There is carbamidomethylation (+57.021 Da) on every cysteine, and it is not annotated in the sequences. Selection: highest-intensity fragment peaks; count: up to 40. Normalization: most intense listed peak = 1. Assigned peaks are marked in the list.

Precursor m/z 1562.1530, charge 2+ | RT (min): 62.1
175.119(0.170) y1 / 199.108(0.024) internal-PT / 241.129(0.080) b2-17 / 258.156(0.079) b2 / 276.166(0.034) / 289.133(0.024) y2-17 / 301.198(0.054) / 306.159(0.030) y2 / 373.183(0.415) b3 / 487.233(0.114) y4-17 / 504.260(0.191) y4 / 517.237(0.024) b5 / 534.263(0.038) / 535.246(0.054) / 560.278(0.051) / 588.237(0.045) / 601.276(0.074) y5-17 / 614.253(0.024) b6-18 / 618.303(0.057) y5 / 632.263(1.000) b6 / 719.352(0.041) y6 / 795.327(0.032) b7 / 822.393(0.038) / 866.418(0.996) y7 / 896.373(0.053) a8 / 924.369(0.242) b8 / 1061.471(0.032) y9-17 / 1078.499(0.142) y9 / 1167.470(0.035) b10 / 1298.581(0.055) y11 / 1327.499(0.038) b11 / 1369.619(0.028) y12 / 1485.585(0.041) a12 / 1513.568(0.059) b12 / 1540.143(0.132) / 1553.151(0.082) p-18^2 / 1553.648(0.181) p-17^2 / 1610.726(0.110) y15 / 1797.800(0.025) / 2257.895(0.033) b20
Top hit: TRDGSDYEGWCWPGSAGYPDFTNPTMR
Probability: 99%
Monoisotopic mass: 3122.2923 Da
Explained intensity: 91%
Bond coverage: 18 of 26
Precursor neutral mass: 3122.291 Da

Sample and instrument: The sample analysed here came from Homo sapiens. Sample conditions: strain: HEK293; material: cells; extract: total proteome; method: SILAC labelling; fraction: 10. The protein sample was treated with trypsin for digestion. Fragmented by HCD.